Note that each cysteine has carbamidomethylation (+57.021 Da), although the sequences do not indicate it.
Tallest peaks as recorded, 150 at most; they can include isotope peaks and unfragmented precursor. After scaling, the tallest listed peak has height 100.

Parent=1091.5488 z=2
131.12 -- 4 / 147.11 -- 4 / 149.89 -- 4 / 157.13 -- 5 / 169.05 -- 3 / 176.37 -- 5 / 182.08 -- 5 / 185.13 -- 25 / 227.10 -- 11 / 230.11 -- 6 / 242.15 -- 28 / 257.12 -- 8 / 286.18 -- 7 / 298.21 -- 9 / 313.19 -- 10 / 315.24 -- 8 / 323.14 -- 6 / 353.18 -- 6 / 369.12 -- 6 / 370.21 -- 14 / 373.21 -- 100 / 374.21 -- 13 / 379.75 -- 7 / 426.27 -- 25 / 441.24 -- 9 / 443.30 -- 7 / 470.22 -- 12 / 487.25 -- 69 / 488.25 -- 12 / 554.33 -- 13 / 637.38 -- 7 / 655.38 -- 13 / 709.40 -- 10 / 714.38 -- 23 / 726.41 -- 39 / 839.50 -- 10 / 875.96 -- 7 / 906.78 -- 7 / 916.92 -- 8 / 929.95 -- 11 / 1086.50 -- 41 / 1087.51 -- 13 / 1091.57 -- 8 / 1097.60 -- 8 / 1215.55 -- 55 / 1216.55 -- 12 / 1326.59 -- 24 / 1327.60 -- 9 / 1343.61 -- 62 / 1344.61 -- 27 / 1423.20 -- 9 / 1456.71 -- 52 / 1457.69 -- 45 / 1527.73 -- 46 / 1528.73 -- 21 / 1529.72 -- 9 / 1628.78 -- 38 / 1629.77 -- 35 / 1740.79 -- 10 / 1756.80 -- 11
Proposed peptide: LALQQTALQEDQENINPEK, probability 0.99
Share of listed intensity explained: 82%
Backbone bonds with an ion: 13 of 18
Protein's organism: Homo sapiens
Measured neutral mass: 2181.083 Da
Order not shown by the fragments: L1-A2, D11-E13, N14-I15, P17-E18
Assigned peaks:
373.21,y3
487.25,y4
1343.61,y11
1215.55,y10
1456.71,y12
1527.73,y13
1086.50,y9
726.41,b7
1628.78,y14
1629.77,y14 iso1
242.15,int. LQ
1344.61,y11 iso1
426.27,b4
185.13,b2
1326.59,y11-NH3
714.38,y6
1528.73,y13 iso1
370.21,int. LQQ
374.21,y3 iso1
554.33,b5
1087.51,y9 iso1
655.38,b6
1216.55,y10 iso1
488.25,y4 iso1
470.22,y4-NH3
227.10,int. PE
709.40,b7-NH3
839.50,b8
313.19,int. ALQ
298.21,b3
441.24,int. ALQQ
1327.60,y11-NH3 iso1
257.12,int. QQ
286.18,int. TAL
230.11,int. QT
157.13,a2
147.11,y1

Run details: organism=Homo sapiens. Note that fragmentation was by HCD.